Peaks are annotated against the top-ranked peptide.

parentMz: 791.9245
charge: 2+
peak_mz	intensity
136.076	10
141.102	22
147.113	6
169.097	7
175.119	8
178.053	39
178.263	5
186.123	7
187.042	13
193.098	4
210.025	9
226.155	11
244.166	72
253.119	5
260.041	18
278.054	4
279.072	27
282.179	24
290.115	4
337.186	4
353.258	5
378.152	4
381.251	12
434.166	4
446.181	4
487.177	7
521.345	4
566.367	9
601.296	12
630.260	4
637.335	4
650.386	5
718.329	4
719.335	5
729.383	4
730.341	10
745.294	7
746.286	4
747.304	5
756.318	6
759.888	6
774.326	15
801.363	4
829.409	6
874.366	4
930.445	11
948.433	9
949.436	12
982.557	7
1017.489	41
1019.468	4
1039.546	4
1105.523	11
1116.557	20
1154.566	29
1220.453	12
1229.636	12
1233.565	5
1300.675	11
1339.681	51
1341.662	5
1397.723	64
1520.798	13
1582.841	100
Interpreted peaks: 147.113 = y1+; 244.166 = y2+; 601.296 = y6+; 730.341 = y7+; 829.409 = y8+; 930.445 = y9+; 1017.489 = y10+; 1116.557 = y11+; 1229.636 = y12+; 1300.675 = y13+; 1397.723 = y14+; 186.123 = b1+; 566.367 = b5+; 982.557 = b9+; 1339.681 = b13+; 226.155 = y2-H2O+; 337.186 = b3-NH3+; 1582.841 = precursor+; 282.179 = int PAL; 381.251 = int PALV
Proposed peptide: (cam)-KPALVSTVEGGQDPK
Estimated probability: 75%
Runners-up: K(cam)PALVSTVEGGQDPK (prob. 15%)
The fragments leave the site open.
Source protein: Protein RRP5 homolog (Pdcd11, Q6NS46) | Protein's organism: Mus musculus

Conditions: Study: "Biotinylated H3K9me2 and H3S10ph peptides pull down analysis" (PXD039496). Sample origin: Mus musculus. Recorded for this sample: strain: EGFP-SSC cell line; material: spermatogonial stem cell lysate; treatment: H3K9me2 peptide bait; time: 48 h differentiation co-culture; extract: biotin-streptavidin peptide pull-down, on-bead digest. The digesting enzyme was trypsin. The measurements were made on Orbitrap Fusion Lumos. The software merged each recognised isotope cluster into one peak at charge 1.